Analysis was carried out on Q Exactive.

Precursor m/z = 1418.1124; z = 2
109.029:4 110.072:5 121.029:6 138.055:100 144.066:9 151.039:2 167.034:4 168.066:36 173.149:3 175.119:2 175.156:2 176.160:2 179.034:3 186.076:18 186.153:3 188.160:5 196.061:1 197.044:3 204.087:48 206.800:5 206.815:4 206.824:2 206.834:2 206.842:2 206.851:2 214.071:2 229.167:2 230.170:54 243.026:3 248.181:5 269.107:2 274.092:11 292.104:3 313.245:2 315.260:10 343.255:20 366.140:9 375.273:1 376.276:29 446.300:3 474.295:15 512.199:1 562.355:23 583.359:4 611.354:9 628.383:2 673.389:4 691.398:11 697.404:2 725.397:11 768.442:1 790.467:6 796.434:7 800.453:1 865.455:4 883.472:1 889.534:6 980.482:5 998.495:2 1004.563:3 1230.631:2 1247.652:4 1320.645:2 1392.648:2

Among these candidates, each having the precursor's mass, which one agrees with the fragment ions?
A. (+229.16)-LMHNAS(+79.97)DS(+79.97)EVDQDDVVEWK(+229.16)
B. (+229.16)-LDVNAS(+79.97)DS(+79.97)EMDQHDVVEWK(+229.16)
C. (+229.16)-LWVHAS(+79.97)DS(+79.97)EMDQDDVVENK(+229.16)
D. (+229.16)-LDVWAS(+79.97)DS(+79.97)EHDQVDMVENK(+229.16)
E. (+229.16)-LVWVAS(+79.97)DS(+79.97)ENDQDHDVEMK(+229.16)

A
Matching the b and y ions to the spectrum gives 12 for A, 7 for B, 3 for C, 2 for D and 4 for E.

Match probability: 90%
Annotation: 230.17 (whole tag) | 376.28 (y1) | 562.36 (y2) | 343.26 (b1) | 474.30 (b2) | 691.40 (y3) | 725.40 (b4) | 315.26 (a1) | 611.35 (b3) | 796.43 (b5) | 889.53 (y5) | 790.47 (y4) | 980.48 (b7-H3PO4) | 110.07 (immonium H) | 583.36 (a3) | 865.46 (b6-H3PO4) | 673.39 (y3-H2O) | 1247.65 (y8) | 446.30 (a2) | 1004.56 (y6) | 697.40 (a4) | 1230.63 (y8-NH3) | 768.44 (a5)